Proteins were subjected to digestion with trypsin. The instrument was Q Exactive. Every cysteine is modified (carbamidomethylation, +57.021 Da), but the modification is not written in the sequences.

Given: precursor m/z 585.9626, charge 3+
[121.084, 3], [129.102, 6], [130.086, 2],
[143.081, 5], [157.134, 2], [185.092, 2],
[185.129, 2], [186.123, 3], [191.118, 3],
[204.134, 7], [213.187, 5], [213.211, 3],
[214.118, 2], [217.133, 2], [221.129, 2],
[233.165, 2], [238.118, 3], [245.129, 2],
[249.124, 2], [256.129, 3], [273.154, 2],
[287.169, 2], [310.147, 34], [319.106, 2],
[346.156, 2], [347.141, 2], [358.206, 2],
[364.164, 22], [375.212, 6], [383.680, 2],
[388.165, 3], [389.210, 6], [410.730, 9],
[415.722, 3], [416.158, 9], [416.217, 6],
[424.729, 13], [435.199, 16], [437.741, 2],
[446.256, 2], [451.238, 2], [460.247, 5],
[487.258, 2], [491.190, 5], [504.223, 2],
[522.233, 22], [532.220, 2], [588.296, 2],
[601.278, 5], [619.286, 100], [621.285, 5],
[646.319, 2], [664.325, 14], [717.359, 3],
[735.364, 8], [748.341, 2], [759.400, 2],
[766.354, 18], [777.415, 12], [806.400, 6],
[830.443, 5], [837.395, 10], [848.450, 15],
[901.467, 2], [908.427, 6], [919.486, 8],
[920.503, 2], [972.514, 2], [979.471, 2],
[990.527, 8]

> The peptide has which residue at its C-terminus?
Lysine, K.

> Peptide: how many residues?
Residues: 17.

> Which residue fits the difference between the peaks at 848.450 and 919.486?
A difference of 71.036 is observed; it matches alanine (A), residue mass 71.037.

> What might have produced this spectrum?
TGKETFLAAAFPSACGK
P(correct): 0.99

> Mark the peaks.
204.134 -> y2, 364.164 -> y3, 435.199 -> y4, 522.233 -> y5, 619.286 -> y6, 310.147 -> y6^2+, 766.354 -> y7, 383.680 -> y7^2+, 837.395 -> y8, 908.427 -> y9, 979.471 -> y10, 735.364 -> y14^2+, 287.169 -> b3, 416.217 -> b4, 664.325 -> b6, 777.415 -> b7, 389.210 -> b7^2+, 848.450 -> b8, 424.729 -> b8^2+, 919.486 -> b9, 460.247 -> b9^2+, 990.527 -> b10, 129.102 -> y1-H2O, 130.086 -> y1-NH3, 186.123 -> y2-H2O, 346.156 -> y3-H2O, 347.141 -> y3-NH3, 504.223 -> y5-H2O, 601.278 -> y6-H2O, 748.341 -> y7-H2O, 646.319 -> b6-H2O, 759.400 -> b7-H2O, 830.443 -> b8-H2O, 415.722 -> b8-H2O^2+, 901.467 -> b9-H2O, 451.238 -> b9-H2O^2+, 972.514 -> b10-H2O, 487.258 -> b10-NH3^2+, 143.081 -> internal-AA, 157.134 -> internal-LA-CO, 185.092 -> internal-PS, 185.129 -> internal-LA, 214.118 -> internal-AAA, 217.133 -> internal-FP-CO, 221.129 -> internal-TF-CO, 238.118 -> internal-PSA-H2O, 245.129 -> internal-FP, 249.124 -> internal-TF, 256.129 -> internal-PSA, 319.106 -> internal-SAC, 416.158 -> internal-PSAC

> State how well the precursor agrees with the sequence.
m/z (calc) = 585.9627; error = -0.1 ppm.

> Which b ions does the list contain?
b3, b4, b6, b7, b8, b9 and b10.